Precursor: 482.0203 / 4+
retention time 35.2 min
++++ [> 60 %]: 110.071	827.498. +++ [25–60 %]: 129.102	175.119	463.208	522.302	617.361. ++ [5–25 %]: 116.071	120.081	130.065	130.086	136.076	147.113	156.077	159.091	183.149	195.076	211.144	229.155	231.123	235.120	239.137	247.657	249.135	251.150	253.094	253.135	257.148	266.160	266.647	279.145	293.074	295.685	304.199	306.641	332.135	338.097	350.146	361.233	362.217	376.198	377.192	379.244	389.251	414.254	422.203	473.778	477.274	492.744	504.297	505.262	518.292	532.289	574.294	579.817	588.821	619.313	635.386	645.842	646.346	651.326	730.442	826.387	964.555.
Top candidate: KHLE(+14.02)INPDHPIVETLR
Conf.: strong
Mods: methylation on E4
Elemental formula: C86H141N25O25
Calculated monoisotopic mass: 1924.0530 Da
Intensity explained: 61%
Backbone bonds with an ion: 12 of 15
Protein's organism: Homo sapiens
Observed mass: 1924.052 Da
Stretches of unproven order: K1-H2, P7-D8, T14-L15
Ions assigned:
110.071: imm. H
175.119: y1
183.149: internal PI-28
211.144: internal PI
229.155: internal LE(+14.02)-28
235.120: internal HP
239.137: internal LE(+14.02)-18
249.135: b2-17
251.150: internal HL
253.094: internal DH
257.148: internal LE(+14.02)
266.160: b2
350.146: internal PDH
361.233: b3-18
362.217: b3-17
379.244: b3
389.251: y3
414.254: y7(2+)
473.778: y8-18(2+)
504.297: b4-18
518.292: y4
522.302: b4
579.817: y10-18(2+)
588.821: y10(2+)
617.361: y5
635.386: b5
645.842: y11(2+)
646.346: b11-17(2+)
730.442: y6
827.498: y7
964.555: y8

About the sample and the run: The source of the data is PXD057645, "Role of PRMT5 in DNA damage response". The sample under study is from Homo sapiens. Sample conditions: treatment: untreated. The peptides come from proteins digested with trypsin. Fragmentation was carried out by HCD, with Orbitrap Exploris 240 as the instrument.